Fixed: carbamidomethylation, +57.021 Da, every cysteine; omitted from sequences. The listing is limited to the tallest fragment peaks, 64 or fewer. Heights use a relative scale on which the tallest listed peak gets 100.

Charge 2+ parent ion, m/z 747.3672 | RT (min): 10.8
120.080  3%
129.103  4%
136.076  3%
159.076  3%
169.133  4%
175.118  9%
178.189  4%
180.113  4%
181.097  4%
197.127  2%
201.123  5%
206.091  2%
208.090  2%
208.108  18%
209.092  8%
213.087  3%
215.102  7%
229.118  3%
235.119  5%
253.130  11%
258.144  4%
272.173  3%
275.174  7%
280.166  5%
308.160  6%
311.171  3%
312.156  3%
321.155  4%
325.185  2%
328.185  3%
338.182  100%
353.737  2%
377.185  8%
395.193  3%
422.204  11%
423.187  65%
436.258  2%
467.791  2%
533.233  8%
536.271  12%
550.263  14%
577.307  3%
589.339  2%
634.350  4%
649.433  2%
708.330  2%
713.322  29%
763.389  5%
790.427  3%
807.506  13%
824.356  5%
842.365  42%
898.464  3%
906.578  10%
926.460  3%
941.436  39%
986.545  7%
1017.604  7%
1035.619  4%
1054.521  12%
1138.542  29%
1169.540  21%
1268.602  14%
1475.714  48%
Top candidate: QPVDLVEYPDYR (secure)
Modifications: none
Theoretical neutral mass: 1492.7198 Da
Precursor error: +0.0 ppm
Share of listed intensity explained: 72%
Backbone bonds with an ion: 9 of 11
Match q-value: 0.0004
Observed mass: 1492.720 Da
Annotation: imm(Y) (136.076); int(PV-CO) (169.133); y1 (175.118); int(PV) (197.127); int(DL-CO) (201.123); b2-H2O (208.108); b2-NH3 (209.092); int(PD) (213.087); int(VD) (215.102); int(DL) (229.118); b3-NH3 (308.160); int(PVD) (312.156); y2-NH3 (321.155); b3 (325.185); int(VDL) (328.185); y2 (338.182); b4-H2O (422.204); b4-NH3 (423.187); y4-NH3 (533.233); b5-NH3 (536.271); y4 (550.263); b6-H2O (634.350); y5 (713.322); b7-H2O (763.389); y6-H2O (824.356); y6 (842.365); b8-H2O (926.460); y7 (941.436); y8 (1054.521); b10-H2O (1138.542); y9 (1169.540); y10 (1268.602)

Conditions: The digesting enzyme was trypsin. Instrument used: Orbitrap Fusion Lumos.